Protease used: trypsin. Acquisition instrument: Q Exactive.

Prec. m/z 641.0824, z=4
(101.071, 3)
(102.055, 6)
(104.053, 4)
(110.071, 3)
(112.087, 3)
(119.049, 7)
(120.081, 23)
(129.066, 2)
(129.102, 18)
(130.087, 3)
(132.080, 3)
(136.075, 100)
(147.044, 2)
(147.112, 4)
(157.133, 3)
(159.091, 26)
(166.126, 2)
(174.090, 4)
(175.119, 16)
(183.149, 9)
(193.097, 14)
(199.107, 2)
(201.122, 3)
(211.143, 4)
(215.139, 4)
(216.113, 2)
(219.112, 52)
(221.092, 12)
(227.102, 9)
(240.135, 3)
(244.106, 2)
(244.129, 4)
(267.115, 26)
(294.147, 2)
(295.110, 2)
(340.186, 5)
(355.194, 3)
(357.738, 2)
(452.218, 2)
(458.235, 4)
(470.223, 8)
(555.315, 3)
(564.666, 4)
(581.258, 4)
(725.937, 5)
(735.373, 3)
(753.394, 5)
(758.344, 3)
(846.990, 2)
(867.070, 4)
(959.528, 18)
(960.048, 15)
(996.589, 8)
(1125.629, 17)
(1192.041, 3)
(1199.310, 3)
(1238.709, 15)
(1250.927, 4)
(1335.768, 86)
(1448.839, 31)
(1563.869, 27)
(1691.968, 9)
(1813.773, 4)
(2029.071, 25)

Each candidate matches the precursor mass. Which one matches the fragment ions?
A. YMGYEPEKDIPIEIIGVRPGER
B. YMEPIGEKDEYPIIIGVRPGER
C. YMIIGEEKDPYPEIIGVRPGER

A - YMGYEPEKDIPIEIIGVRPGER. b and y ion matches: 13 for A, 5 for B and 6 for C.

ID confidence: 99%
Identified fragments: immonium E (102.055); immonium M (104.053); immonium R-NH3 (112.087); immonium Y (136.075); y1+ (175.119); int IP-CO (183.149); int GY-CO (193.097); int EP-CO (199.107); int IP (211.143); int GY (221.092); int EP (227.102); int KD (244.129); a2+ (267.115); b2+ (295.110); int PIE (340.186); int PEK (355.194); y4+ (458.235); int PEKD (470.223); y15+++ (564.666); b20+++ (753.394); y17++ (959.528); y9+ (996.589); y10+ (1125.629); y11+ (1238.709); y12+ (1335.768); y13+ (1448.839); y14+ (1563.869); y15+ (1691.968); y18-H2O+ (2029.071)